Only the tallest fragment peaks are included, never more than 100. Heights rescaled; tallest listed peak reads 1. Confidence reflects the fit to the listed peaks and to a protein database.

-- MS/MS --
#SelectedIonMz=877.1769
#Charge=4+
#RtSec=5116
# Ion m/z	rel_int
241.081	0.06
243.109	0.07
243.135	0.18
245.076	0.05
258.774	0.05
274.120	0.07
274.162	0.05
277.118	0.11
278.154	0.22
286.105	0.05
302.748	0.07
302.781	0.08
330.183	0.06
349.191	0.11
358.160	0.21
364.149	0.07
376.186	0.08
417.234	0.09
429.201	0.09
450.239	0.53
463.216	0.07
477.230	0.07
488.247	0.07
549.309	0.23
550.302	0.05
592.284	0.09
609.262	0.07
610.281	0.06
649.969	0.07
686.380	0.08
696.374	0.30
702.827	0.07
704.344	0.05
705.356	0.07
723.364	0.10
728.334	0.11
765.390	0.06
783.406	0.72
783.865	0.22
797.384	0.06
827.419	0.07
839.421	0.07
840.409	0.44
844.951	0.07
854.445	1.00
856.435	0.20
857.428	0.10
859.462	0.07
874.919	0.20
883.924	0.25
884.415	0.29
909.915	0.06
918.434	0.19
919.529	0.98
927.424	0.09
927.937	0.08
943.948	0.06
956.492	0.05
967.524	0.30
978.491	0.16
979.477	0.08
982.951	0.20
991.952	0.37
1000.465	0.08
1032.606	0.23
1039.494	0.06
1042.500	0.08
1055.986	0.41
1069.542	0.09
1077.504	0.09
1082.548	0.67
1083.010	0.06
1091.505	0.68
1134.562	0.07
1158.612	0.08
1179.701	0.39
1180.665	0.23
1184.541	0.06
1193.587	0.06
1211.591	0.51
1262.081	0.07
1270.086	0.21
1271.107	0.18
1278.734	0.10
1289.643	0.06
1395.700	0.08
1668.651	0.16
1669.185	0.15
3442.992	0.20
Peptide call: SHPTADLSTENLHYLSSEQALEDLASFVTAMK
Confidence: 99%
Mods: none; Elemental formula: C152H237N39O54S; Precursor mass error: +1.9 ppm; Explained intensity: 57%; Backbone bonds with an ion: 18 of 31; Measured neutral mass: 3504.678 Da; Residues whose order the peaks leave open: S1-D6, L7-Y14, M31-K32
Annotated peaks: 243.135 LE internal | 245.076 ED internal | 278.154 y2 | 349.191 y3 | 358.160 LED internal | 450.239 y4 | 549.309 y5 | 609.262 b6 | 696.374 y6 | 704.344 b7-H2O | 765.390 y7-H2O | 783.406 y7 | 783.865 b14++ | 840.409 b15++ | 854.445 y8 | 874.919 b16-H2O++ | 883.924 b16++ | 918.434 b17-H2O++ | 927.424 b17++ | 967.524 y9 | 982.951 b18-H2O++ | 991.952 b18++ | 1055.986 b19++ | 1082.548 y10 | 1083.010 b20-NH3++ | 1091.505 b20++ | 1193.587 y11-H2O | 1211.591 y11 | 1270.086 b23++ | 1289.643 y23-H2O++ | 1395.700 y13

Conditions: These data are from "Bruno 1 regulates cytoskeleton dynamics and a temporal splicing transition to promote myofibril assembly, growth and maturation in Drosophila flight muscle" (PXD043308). organism=Drosophila melanogaster. Conditions of this sample: material: flight muscle. Digest: trypsin. Acquisition details: instrument Q Exactive HF, fragmentation HCD.